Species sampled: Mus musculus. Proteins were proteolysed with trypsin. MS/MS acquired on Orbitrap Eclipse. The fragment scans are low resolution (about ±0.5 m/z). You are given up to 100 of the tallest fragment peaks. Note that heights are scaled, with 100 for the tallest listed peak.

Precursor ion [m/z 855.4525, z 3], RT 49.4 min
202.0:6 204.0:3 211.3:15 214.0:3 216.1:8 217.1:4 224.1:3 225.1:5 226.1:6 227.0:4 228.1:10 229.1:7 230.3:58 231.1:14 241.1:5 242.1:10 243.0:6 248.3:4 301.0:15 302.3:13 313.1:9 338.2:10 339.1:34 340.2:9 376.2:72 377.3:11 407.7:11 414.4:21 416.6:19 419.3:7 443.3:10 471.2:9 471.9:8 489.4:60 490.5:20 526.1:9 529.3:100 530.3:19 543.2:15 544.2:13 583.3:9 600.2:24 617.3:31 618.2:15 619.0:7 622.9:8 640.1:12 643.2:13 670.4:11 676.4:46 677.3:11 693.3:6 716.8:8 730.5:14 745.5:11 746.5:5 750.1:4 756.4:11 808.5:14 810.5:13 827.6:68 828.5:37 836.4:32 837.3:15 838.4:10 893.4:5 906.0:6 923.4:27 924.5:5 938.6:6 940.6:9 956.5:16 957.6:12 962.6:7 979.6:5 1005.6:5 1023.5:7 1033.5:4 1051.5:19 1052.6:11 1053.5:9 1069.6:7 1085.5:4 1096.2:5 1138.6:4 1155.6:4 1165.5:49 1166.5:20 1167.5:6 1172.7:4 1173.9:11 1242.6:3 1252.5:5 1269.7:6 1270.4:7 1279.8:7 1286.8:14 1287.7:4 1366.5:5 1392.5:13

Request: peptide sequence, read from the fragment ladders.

A neutral mass of 2563.336 Da follows from the precursor at m/z 855.4525 with charge 3+.

y-ion ladder, read starting at the C-terminus, from H2O plus a proton (19.018):
y1 376.2: +357.2 = K(+229.16)
y2 489.4: +113.2 = L/I
y3 617.3: +127.9 = Q
y4 730.5: +113.2 = L/I
y5 827.6: +97.1 = P
y6 956.5: +128.9 = E
y8 1172.7: +216.2 = a gap (could be D + T, or E + S, in either order)
y9 1286.8: +114.1 = N
Delta mass, final y ion to intact peptide (MH+): 1277.5 = an unresolved gap

b ladder, starting at 1.007 for a proton, read from the N-terminus:
b1 301.0: +300.0 = A with the terminal +229.16
b3 529.3: +228.3 = a gap (could be D + L/I, or E + V, or M + P, or N + N, in either order)
b4 676.4: +147.1 = F
b5 836.4: +160.0 = C(+57.02)
b6 923.4: +87.0 = S
b7 1051.5: +128.1 = Q
b8 1165.5: +114.0 = N
b10 1392.5: +227.0 = a gap (could be A + R, or L/I + N, or Q + V, in either order)

From b 1165.5, y 1286.8 and the neutral mass: 113.1 = L/I

Combined: (tmt)-A[228.3 Da]FC(cam)SQNLN[216.2 Da]EPLQLK(tmt). These steps give only the mass of each gap. L = Leu or Ile.

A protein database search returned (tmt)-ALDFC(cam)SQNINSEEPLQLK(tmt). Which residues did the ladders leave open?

LD accounts for the 228.3 gap (calc. 228.111).
SE accounts for the 216.2 gap (calc. 216.075).
Peptide mass: 2563.336 Da (calculated).

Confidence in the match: near certain
Fragment ions: 376.2 -> y1, 489.4 -> y2, 617.3 -> y3, 730.5 -> y4, 827.6 -> y5, 956.5 -> y6, 543.2 -> y7^2, 1172.7 -> y8, 1286.8 -> y9, 301.0 -> b1, 529.3 -> b3, 676.4 -> b4, 836.4 -> b5, 923.4 -> b6, 1051.5 -> b7, 1165.5 -> b8, 640.1 -> b9^2, 1392.5 -> b10, 810.5 -> y5-NH3, 938.6 -> y6-H2O, 1155.6 -> y8-NH3, 1269.7 -> y9-NH3, 1033.5 -> b7-H2O, 1023.5 -> a7, 414.4 -> y5^2 or b2, 377.3 -> y1 iso1, 490.5 -> y2 iso1, 530.3 -> b3 iso1, 618.2 -> y3 iso1, 677.3 -> b4 iso1, 828.5 -> y5 iso1, 837.3 -> b5 iso1, 924.5 -> b6 iso1, 1052.6 -> b7 iso1, 1166.5 -> b8 iso1, 1287.7 -> y9 iso1